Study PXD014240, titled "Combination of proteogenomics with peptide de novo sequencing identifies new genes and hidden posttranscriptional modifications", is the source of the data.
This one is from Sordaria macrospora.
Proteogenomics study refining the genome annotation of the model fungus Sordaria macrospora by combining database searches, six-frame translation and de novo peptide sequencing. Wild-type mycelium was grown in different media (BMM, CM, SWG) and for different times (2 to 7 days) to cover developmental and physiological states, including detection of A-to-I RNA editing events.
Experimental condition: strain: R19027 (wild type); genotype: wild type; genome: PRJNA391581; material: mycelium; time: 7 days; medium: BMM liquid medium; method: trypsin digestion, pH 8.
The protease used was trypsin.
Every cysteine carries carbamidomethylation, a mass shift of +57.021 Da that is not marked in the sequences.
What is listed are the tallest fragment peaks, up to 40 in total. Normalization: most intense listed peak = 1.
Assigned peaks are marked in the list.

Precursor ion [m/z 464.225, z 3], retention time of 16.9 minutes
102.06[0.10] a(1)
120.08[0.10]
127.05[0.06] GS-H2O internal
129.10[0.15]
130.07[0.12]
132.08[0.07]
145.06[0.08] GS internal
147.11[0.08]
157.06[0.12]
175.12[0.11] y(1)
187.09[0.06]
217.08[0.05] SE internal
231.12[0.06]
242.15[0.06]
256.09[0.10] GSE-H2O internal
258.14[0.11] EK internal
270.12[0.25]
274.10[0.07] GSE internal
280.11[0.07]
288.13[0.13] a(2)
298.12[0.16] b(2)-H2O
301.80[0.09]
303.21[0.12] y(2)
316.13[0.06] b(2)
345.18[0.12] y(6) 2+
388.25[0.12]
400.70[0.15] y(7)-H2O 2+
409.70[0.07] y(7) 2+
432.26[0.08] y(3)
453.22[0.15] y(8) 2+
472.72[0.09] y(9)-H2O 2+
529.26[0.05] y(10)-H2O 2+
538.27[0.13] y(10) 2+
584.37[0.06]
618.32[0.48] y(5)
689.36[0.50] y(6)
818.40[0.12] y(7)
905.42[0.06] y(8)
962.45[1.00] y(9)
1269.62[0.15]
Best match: EWIGSEAGEEKR
Est. probability: 99%
Mods: none | Theoretical neutral mass: 1389.6525 Da | Intensity explained: 73% | Backbone bonds with an ion: 9 of 11 | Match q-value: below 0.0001 | Taxon: Sordaria macrospora | Measured neutral mass: 1389.653 Da